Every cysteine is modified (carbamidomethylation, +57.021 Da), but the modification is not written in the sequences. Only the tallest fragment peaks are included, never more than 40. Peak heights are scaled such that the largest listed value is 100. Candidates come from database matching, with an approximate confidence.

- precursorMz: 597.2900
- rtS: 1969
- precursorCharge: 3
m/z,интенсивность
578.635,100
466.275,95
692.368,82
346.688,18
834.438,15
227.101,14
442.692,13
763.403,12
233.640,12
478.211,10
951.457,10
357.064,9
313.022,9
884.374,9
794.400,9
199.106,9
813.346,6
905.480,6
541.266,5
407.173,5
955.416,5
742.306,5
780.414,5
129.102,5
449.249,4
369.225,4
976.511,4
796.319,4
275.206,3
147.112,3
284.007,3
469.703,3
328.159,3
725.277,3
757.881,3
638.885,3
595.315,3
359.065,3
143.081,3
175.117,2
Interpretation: GDNQAGGAAAAAAAPEPPPR picked at isotope +1
Confidence: 0.90
Mods: none; Theoretical neutral mass: 1787.8551 Da; Share of listed intensity explained: 60%; Bond coverage: 10 of 19; Observed mass: 1788.848 Da (M+1 peak); Order not fixed by the main ion series: G1-A9
Matched peaks: 466.275 = y4; 692.368 = y6; 346.688 = y6^2+; 834.438 = y8; 227.101 = internal PE; 763.403 = y7; 233.640 = y4^2+; 884.374 = b11; 199.106 = internal PE-CO; 813.346 = b10; 905.480 = y9; 955.416 = b12; 742.306 = b9; 449.249 = y4-NH3; 369.225 = y3; 976.511 = y10; 796.319 = b10-NH3; 725.277 = b9-NH3; 595.315 = y5; 143.081 = internal AA; 175.117 = y1

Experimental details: This one is from Homo sapiens. Digestion was done with trypsin. The experiment used HCD for fragmentation.